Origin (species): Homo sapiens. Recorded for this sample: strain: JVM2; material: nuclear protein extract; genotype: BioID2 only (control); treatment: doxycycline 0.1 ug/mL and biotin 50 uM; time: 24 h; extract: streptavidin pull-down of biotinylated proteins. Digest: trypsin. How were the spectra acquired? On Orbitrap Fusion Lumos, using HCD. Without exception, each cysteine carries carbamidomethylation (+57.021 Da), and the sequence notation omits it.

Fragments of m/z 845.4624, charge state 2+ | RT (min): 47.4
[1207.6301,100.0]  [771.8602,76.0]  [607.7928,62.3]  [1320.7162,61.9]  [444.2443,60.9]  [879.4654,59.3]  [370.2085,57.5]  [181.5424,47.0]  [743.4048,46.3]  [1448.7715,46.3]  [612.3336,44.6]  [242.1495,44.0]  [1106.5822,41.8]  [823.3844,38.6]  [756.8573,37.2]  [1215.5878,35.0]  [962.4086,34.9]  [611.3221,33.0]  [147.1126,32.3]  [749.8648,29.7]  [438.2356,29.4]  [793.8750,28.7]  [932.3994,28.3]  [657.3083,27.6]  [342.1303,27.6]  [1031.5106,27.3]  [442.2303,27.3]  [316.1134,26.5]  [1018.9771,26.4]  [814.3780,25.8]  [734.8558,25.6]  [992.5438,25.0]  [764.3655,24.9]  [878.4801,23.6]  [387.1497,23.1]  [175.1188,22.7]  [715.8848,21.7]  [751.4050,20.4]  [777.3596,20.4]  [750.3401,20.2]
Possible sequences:
  LQQITNIQAEIYQK (very high, 99%)
Mods: none
Molecular formula: C75H124N20O24
Theoretical neutral mass: 1688.9097 Da
Share of listed intensity explained: 38%
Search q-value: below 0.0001
Protein: HAUS augmin-like complex subunit 2 (HAUS2, Q9NVX0)
Protein positions: 50-63
Assignments: 147.1126 y1, 438.2356 y3, 751.4050 y6, 879.4654 y7, 992.5438 y8, 1106.5822 y9, 1207.6301 y10, 1320.7162 y11, 1448.7715 y12, 242.1495 b2, 370.2085 b3, 715.8848 y12-H2O++, 442.2303 int. IQAE